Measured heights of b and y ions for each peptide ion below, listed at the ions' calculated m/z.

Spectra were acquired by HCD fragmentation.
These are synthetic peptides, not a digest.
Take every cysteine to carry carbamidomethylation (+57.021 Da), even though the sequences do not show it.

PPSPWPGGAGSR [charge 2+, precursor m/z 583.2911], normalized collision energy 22
mass: 175.12, h: 5, ann: y1
mass: 195.11, h: 10, ann: b2
mass: 282.14, h: 48, ann: b3
mass: 394.20, h: 11, ann: y8^2
mass: 442.72, h: 32, ann: y9^2
mass: 486.24, h: 39, ann: y10^2
mass: 504.25, h: 7, ann: y6
mass: 534.76, h: 100, ann: y11^2
mass: 565.28, h: 28, ann: b5
mass: 601.31, h: 47, ann: y7
mass: 884.44, h: 56, ann: y9
mass: 971.47, h: 32, ann: y10
mass: 1068.52, h: 17, ann: y11

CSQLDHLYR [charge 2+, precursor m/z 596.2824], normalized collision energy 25
mass: 175.12, h: 32, ann: y1
mass: 248.07, h: 33, ann: b2
mass: 338.18, h: 42, ann: y2
mass: 376.13, h: 53, ann: b3
mass: 451.27, h: 29, ann: y3
mass: 472.75, h: 33, ann: y7^2
mass: 489.21, h: 19, ann: b4
mass: 516.27, h: 42, ann: y8^2
mass: 588.33, h: 33, ann: y4
mass: 604.24, h: 24, ann: b5
mass: 703.35, h: 100, ann: y5
mass: 741.30, h: 19, ann: b6
mass: 816.44, h: 84, ann: y6
mass: 854.38, h: 26, ann: b7
mass: 944.49, h: 55, ann: y7
mass: 1017.45, h: 22, ann: b8
mass: 1031.53, h: 24, ann: y8

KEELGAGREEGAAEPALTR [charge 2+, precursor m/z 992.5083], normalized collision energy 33
mass: 175.12, h: 45, ann: y1
mass: 276.17, h: 8, ann: y2
mass: 557.34, h: 100, ann: y5
mass: 714.34, h: 11, ann: b14^2
mass: 714.37, h: 11, ann: y14^2
mass: 742.88, h: 11, ann: y15^2
mass: 798.39, h: 16, ann: b16^2
mass: 799.42, h: 59, ann: y16^2
mass: 854.93, h: 14, ann: b17^2
mass: 863.94, h: 58, ann: y17^2
mass: 885.48, h: 32, ann: y9
mass: 928.46, h: 39, ann: y18^2
mass: 970.50, h: 22, ann: b9
mass: 1014.52, h: 13, ann: y10
mass: 1099.54, h: 13, ann: b10
mass: 1143.56, h: 9, ann: y11
mass: 1427.68, h: 22, ann: b14

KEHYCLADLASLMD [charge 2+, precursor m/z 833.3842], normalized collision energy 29
mass: 134.04, h: 2, ann: y1
mass: 258.14, h: 2, ann: b2
mass: 265.09, h: 73, ann: y2
mass: 378.17, h: 14, ann: y3
mass: 395.20, h: 9, ann: b3
mass: 451.71, h: 4, ann: b7^2
mass: 465.20, h: 7, ann: y4
mass: 509.23, h: 42, ann: b8^2
mass: 536.24, h: 4, ann: y5
mass: 558.27, h: 9, ann: b4
mass: 565.77, h: 54, ann: b9^2
mass: 601.29, h: 56, ann: b10^2
mass: 644.80, h: 100, ann: b11^2
mass: 701.35, h: 43, ann: b12^2
mass: 718.30, h: 8, ann: b5
mass: 766.87, h: 16, ann: b13^2
mass: 831.38, h: 12, ann: b6
mass: 835.39, h: 24, ann: y8
mass: 902.42, h: 16, ann: b7
mass: 1017.45, h: 23, ann: b8
mass: 1130.53, h: 21, ann: b9
mass: 1201.57, h: 26, ann: b10
mass: 1271.56, h: 8, ann: y11
mass: 1288.60, h: 22, ann: b11
mass: 1401.68, h: 13, ann: b12

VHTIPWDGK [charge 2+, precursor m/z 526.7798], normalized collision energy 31
mass: 147.11, h: 6, ann: y1
mass: 204.13, h: 40, ann: y2
mass: 237.13, h: 88, ann: b2
mass: 319.16, h: 15, ann: y3
mass: 338.18, h: 20, ann: b3
mass: 451.27, h: 5, ann: b4
mass: 477.25, h: 46, ann: y8^2
mass: 505.24, h: 5, ann: y4
mass: 548.32, h: 1, ann: b5
mass: 602.29, h: 100, ann: y5
mass: 715.38, h: 14, ann: y6
mass: 734.40, h: 1, ann: b6
mass: 816.43, h: 38, ann: y7
mass: 849.43, h: 2, ann: b7
mass: 906.45, h: 1, ann: b8
mass: 953.48, h: 1, ann: y8

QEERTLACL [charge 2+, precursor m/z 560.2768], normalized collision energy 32
mass: 132.10, h: 35, ann: y1
mass: 258.11, h: 7, ann: b2
mass: 292.13, h: 100, ann: y2
mass: 322.65, h: 3, ann: b5^2
mass: 363.17, h: 10, ann: y3
mass: 379.20, h: 4, ann: b6^2
mass: 414.71, h: 7, ann: b7^2
mass: 476.25, h: 1, ann: y4
mass: 494.73, h: 32, ann: b8^2
mass: 543.25, h: 5, ann: b4
mass: 644.30, h: 12, ann: b5
mass: 733.40, h: 11, ann: y6
mass: 757.38, h: 28, ann: b6
mass: 828.42, h: 92, ann: b7
mass: 862.45, h: 41, ann: y7
mass: 988.45, h: 20, ann: b8
mass: 991.49, h: 19, ann: y8

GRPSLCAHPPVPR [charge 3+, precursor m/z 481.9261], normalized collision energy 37
mass: 175.12, h: 31, ann: y1
mass: 186.12, h: 2, ann: y3^2
mass: 214.13, h: 6, ann: b2
mass: 234.65, h: 8, ann: y4^2
mass: 272.17, h: 22, ann: y2
mass: 283.18, h: 32, ann: y5^2
mass: 336.17, h: 4, ann: b6^2
mass: 371.24, h: 4, ann: y3
mass: 371.69, h: 2, ann: b7^2
mass: 398.21, h: 2, ann: b4
mass: 440.22, h: 8, ann: b8^2
mass: 468.29, h: 81, ann: y4
mass: 488.74, h: 3, ann: b9^2
mass: 511.30, h: 8, ann: b5
mass: 537.27, h: 22, ann: b10^2
mass: 565.35, h: 100, ann: y5
mass: 586.80, h: 2, ann: b11^2
mass: 671.33, h: 20, ann: b6
mass: 702.40, h: 4, ann: y6
mass: 742.37, h: 41, ann: b7
mass: 879.43, h: 16, ann: b8
mass: 933.47, h: 2, ann: y8